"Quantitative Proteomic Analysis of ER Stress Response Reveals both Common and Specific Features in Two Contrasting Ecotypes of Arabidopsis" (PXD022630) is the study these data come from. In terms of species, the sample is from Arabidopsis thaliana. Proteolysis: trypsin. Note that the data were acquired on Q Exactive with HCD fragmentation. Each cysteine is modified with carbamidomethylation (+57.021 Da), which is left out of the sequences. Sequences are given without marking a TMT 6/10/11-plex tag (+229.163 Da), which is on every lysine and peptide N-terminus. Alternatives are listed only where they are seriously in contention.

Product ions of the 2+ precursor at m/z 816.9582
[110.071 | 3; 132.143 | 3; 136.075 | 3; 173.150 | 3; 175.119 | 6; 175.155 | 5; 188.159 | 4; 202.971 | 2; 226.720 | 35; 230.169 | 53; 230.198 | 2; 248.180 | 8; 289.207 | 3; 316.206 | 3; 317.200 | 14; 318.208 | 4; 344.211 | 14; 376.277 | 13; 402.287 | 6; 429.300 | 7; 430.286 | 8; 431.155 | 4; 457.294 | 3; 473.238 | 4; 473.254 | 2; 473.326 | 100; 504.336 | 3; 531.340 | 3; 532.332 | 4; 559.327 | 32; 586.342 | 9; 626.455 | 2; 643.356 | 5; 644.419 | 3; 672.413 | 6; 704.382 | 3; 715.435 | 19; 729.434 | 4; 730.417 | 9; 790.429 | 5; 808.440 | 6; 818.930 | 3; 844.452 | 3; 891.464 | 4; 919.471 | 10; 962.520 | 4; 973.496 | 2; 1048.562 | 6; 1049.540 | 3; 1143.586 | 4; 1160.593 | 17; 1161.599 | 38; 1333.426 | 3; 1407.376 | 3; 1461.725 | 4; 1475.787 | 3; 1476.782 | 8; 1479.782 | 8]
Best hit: SLEIGSGTADPK
Assignment confidence: 99%
Mods: only the fixed ones | Elemental formula: C65[13C]8H123N15[15N]2O24 | Calculated mass: 1631.9136 Da | Backbone bonds with an ion: 7 of 11 | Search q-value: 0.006
Assignments:
230.169,intact tag
289.207,a1
317.200,b1
318.208,b1 isotope
376.277,y1
402.287,a2
430.286,b2
473.326,y2
531.340,a3
559.327,b3
644.419,a4
672.413,b4
729.434,b5
808.440,precursor-NH3++
1160.593,b10